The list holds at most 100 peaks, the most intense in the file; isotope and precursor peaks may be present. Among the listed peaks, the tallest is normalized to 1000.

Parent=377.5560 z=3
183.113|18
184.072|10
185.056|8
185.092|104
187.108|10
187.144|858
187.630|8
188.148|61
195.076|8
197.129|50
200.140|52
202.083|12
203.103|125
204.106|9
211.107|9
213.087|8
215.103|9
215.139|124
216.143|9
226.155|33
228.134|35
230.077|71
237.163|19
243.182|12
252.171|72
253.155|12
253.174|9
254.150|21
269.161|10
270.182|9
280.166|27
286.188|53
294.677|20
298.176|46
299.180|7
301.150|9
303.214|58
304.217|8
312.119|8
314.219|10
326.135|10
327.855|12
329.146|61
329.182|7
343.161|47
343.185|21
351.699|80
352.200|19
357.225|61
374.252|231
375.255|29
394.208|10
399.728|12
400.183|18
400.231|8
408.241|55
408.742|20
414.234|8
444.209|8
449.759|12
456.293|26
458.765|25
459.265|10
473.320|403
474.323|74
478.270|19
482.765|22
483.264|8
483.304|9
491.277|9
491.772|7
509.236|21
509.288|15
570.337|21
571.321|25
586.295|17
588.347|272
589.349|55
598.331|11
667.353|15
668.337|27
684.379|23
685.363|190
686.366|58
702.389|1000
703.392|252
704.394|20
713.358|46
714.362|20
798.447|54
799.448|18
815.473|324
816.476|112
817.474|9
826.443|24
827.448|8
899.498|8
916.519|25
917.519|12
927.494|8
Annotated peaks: y_2 +KR at 303.214, y_3 +A at 374.252, y_3++ at 187.630, y_4 +V at 473.320, y_4++ at 237.163, y_5 +D at 588.347, y_5++ at 294.677, y_6 +N at 702.389, y_6++ at 351.699, y_7 +I at 815.473, y_7++ at 408.241, y_8 +T at 916.519, y_8++ at 458.765, y_9++ +T at 509.288, b_2 +IT at 215.139, y_2-NH3 at 286.188, y_3-NH3 at 357.225, y_4-NH3 at 456.293, y_5-H2O at 570.337, y_5-NH3 at 571.321, y_6-H2O at 684.379, y_6-NH3 at 685.363, y_6-NH3++ at 343.185, y_7-NH3 at 798.447, y_7-NH3++ at 399.728, y_8-NH3 at 899.498, y_8-H2O++ at 449.759, b_2-H2O at 197.129, b_3-H2O at 298.176, a_2 at 187.144, int. TT-H2O at 185.092, int. DV-CO at 187.108, int. AK at 200.140, int. ND-CO at 202.083, int. TT at 203.103, int. DV at 215.103, int. IN at 228.134, int. ND at 230.077, int. NDV at 329.146, int. TIN at 329.182, int. IND at 343.161, int. NDVA at 400.183, int. DVAK at 414.234, int. TIND at 444.209, a_2 isotope at 188.148, int. TT isotope at 204.106, b_2 isotope at 216.143, b_3-H2O isotope at 299.180, y_2 isotope at 304.217, y_6++ isotope at 352.200, y_3 isotope at 375.255, y_7-NH3++ isotope at 400.231, y_7++ isotope at 408.742, y_8++ isotope at 459.265, y_4 isotope at 474.323, y_5 isotope at 589.349, y_6-NH3 isotope at 686.366, y_6 isotope at 703.392, y_6 2nd isotope at 704.394, y_7-NH3 isotope at 799.448, y_7 isotope at 816.476, y_7 2nd isotope at 817.474, y_8 isotope at 917.519
Best match: ITTINDVAKR
Probability: 99%
Alternatives: none found
Mods: none
Chemical formula: C48H87N15O16
Calculated mass: 1129.6455 Da
Explained intensity: 90%
Cleavages seen: 8 of 9
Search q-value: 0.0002
Protein match: Magnesium-chelatase 38 kDa subunit (bchI, Q93SW1)
Position in protein: 251-260
Organism: Chlorobaculum tepidum
Order taken from the database: K9-R10

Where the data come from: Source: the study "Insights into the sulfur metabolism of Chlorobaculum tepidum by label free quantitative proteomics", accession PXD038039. The specimen is from Chlorobaculum tepidum TLS. Recorded for this sample: material: extracellular sulfur globules; time: 40 hours post incubation. For digestion, trypsin was used. Fragmentation mode: HCD.